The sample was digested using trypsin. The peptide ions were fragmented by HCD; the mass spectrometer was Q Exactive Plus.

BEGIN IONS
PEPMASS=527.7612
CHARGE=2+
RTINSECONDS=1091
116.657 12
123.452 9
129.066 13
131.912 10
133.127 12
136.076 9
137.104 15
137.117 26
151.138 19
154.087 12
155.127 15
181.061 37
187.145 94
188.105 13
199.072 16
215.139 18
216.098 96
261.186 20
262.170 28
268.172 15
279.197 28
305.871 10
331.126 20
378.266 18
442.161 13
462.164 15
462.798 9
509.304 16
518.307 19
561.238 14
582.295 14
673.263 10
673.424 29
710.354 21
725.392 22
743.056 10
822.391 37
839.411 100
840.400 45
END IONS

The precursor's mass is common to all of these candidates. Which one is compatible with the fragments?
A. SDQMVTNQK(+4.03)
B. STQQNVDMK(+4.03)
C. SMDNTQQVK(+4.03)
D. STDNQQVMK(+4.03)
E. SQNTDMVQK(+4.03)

Option E: SQNTDMVQK(+4.03). b and y ions that find a matching peak: 5 for A, 1 for B, 2 for C, 2 for D and 7 for E.

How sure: very high
Labelled peaks:
* 133.127 = y1-H2O
* 151.138 = y1
* 188.105 = a2
* 199.072 = b2-NH3
* 216.098 = b2
* 261.186 = y2-H2O
* 262.170 = y2-NH3
* 279.197 = y2
* 331.126 = int NTD
* 378.266 = y3
* 462.164 = int NTDM
* 509.304 = y4
* 725.392 = y6
* 822.391 = y7-NH3
* 839.411 = y7